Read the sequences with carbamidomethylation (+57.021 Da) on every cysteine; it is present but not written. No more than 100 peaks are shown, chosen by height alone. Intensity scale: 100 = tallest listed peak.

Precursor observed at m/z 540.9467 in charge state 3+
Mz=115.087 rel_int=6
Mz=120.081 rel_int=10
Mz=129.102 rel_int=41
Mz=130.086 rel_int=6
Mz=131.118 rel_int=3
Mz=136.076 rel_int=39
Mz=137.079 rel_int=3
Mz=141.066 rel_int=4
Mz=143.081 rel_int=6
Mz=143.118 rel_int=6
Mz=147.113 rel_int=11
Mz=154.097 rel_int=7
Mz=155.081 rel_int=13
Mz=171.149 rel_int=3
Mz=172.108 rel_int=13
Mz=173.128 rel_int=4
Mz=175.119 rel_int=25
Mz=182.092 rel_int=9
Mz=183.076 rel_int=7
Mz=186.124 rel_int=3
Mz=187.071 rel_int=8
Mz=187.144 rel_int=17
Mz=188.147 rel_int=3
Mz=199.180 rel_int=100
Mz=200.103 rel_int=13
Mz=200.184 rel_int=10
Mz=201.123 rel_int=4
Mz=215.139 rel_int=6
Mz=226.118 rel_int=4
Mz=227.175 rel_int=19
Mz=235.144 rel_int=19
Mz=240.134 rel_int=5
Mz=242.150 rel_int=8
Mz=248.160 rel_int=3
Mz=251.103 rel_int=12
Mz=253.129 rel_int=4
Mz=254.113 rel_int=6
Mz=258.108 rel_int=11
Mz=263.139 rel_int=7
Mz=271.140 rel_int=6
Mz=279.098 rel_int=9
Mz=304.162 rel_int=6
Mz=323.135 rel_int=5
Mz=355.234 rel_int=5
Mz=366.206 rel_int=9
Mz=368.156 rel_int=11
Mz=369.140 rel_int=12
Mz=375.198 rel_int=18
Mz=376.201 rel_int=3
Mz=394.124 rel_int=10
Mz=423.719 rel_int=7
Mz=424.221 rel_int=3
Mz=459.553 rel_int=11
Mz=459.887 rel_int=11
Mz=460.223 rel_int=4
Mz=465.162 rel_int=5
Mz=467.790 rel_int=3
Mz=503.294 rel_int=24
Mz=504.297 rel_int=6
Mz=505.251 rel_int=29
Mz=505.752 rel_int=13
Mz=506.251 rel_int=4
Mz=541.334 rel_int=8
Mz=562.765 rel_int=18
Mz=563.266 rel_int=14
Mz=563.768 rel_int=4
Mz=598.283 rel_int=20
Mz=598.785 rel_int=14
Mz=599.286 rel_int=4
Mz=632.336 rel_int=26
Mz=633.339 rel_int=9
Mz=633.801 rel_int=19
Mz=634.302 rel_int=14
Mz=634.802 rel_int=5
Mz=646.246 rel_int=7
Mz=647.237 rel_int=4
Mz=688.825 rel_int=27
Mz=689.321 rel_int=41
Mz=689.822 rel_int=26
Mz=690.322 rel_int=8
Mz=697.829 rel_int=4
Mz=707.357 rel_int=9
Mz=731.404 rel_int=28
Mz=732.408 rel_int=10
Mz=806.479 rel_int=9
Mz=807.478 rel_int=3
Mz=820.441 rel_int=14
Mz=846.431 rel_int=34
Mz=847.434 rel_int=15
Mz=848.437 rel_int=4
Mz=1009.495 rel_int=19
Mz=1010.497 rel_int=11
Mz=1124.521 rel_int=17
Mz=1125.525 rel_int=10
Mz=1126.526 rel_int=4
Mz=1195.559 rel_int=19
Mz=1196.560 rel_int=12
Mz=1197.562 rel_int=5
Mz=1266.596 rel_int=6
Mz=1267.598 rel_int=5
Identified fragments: 175.119 = y1, 304.162 = y2, 375.198 = y3, 503.294 = y4, 632.336 = y5, 731.404 = y6, 366.206 = y6++, 846.431 = y7, 423.719 = y7++, 1009.495 = y8, 505.251 = y8++, 1124.521 = y9, 562.765 = y9++, 1195.559 = y10, 598.283 = y10++, 1266.596 = y11, 633.801 = y11++, 697.829 = y12++, 227.175 = b2, 355.234 = b3, 688.825 = y12-H2O++, 689.321 = y12-NH3++, 199.180 = a2, 115.087 = internal AA-CO, 143.081 = internal AA, 172.108 = internal QA-CO, 187.071 = internal AD, 200.103 = internal QA, 242.150 = internal IQ, 251.103 = internal DY-CO, 258.108 = internal AAD, 271.140 = internal QAA, 279.098 = internal DY, 394.124 = internal DYD, 465.162 = internal ADYD, 136.076 = imm(Y), 137.079 = imm(Y) iso1, 200.184 = a2 iso1, 376.201 = y3 iso1, 424.221 = y7++ iso1, 504.297 = y4 iso1, 505.752 = y8++ iso1, 506.251 = y8++ iso2, 563.266 = y9++ iso1, 563.768 = y9++ iso2, 598.785 = y10++ iso1, 599.286 = y10++ iso2, 633.339 = y5 iso1, 634.302 = y11++ iso1, 634.802 = y11++ iso2, 689.822 = y12-NH3++ iso1, 690.322 = y12-NH3++ iso2, 732.408 = y6 iso1, 847.434 = y7 iso1, 848.437 = y7 iso2, 1010.497 = y8 iso1, 1125.525 = y9 iso1, 1126.526 = y9 iso2, 1196.560 = y10 iso1, 1197.562 = y10 iso2, 1267.598 = y11 iso1
Assignment: LIQAADYDVEKAER
ID confidence: secure
Alternative assignments: none
Modifications: none
Precursor mass error: +1.7 ppm
Matched intensity: 73%
Cleavages seen: 12 of 13
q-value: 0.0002
Protein: ATP-dependent Clp protease ATP-binding subunit ClpX (clpX, F4LVU7)
Protein's organism: Tepidanaerobacter acetatoxydans
Precursor neutral mass: 1619.818 Da
Residues the ladder does not order: none

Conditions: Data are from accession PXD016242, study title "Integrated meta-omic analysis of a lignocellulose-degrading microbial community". Sample conditions: organism: SEM1b microbial consortium (Ruminiclostridium thermocellum, Coprothermobacter proteolyticus, Methanothermobacter thermautotrophicus and others); material: cells from culture; medium: spruce cellulose medium; time: 23 h. Digestion protease: trypsin. Mass spectrometer Q Exactive, fragmentation HCD.